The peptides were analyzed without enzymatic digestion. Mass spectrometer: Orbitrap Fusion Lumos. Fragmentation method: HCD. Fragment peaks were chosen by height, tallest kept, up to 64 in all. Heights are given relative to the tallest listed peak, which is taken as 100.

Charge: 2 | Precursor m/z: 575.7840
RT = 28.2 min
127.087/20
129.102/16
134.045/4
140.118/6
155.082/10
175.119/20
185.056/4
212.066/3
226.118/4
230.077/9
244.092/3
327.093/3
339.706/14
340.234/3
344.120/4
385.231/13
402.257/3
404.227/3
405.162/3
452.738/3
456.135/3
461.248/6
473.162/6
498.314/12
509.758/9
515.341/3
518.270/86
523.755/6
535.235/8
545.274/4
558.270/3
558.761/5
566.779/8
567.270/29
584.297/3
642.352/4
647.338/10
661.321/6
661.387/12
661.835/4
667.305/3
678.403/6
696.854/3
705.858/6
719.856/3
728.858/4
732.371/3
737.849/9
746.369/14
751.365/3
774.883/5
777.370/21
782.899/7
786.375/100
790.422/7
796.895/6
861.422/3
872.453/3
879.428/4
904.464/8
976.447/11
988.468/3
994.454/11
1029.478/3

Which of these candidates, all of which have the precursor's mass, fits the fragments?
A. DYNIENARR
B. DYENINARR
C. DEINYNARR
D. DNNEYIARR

D
b and y ions with a match: 5 for A, 5 for B, 4 for C and 12 for D.

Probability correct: 0.99
Fragment annotation:
- y(1)+, 175.119
- b(2)-H2O+, 212.066
- b(2)+, 230.077
- NE internal, 244.092
- b(3)-NH3+, 327.093
- y(5)++, 339.706
- b(3)+, 344.120
- y(3)-NH3+, 385.231
- y(3)+, 402.257
- y(6)++, 404.227
- y(7)-NH3++, 452.738
- b(4)-NH3+, 456.135
- y(7)++, 461.248
- b(4)+, 473.162
- y(4)-NH3+, 498.314
- y(8)-NH3++, 509.758
- y(4)+, 515.341
- y(8)++, 518.270
- precursor-H2O++, 566.779
- precursor-NH3++, 567.270
- y(5)+, 678.403
- y(6)-NH3+, 790.422
- y(7)-NH3+, 904.464
- b(8)+, 976.447